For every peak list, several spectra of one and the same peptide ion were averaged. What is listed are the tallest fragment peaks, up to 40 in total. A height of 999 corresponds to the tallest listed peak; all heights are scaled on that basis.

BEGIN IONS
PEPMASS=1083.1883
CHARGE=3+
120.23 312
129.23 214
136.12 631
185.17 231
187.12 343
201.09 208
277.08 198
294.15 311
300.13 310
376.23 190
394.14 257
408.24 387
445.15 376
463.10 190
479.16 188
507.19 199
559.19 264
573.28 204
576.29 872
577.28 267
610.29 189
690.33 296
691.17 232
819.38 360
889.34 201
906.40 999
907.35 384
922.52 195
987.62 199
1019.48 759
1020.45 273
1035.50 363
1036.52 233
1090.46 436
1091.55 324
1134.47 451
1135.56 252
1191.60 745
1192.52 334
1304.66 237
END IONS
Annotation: y2 +FK (294.15), y3 +N (408.24), y4 +A (479.16), y5 +P (576.29), y6 +N (690.33), y7 +E (819.38), y8 +S (906.40), y9 +I (1019.48), y10 +A (1090.46), y11 +T (1191.60), y12 +I (1304.66), b2 +EG (187.12), b3 +L (300.13), b4 +Y (463.10), b5 +F (610.29), b9 (922.52), b10 +L (1035.50), b11 +V (1134.47), y2-NH3 (277.08), y5-NH3 (559.19), y8-NH3 (889.34), b4-H2O (445.15), immonium F (120.23), immonium Y (136.12), y5 13C (577.28), y8 13C (907.35), y9 13C (1020.45), b10 13C (1036.52), y10 13C (1091.55), b11 13C (1135.56), y11 13C (1192.52)
Proposed peptide: EGLYFSGPALVFEGEESMITAISENPANFK
How sure: firm, 99%
Mods: none
Matched intensity: 86%
Bonds covered: 18 of 29
Residues whose order the peaks leave open: E1-G2, S6-A9, F12-M18, F29-K30

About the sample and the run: The analysed material came from Zea mays. Precursor fragmentation: HCD. The fragment scans are low resolution (about ±0.5 m/z).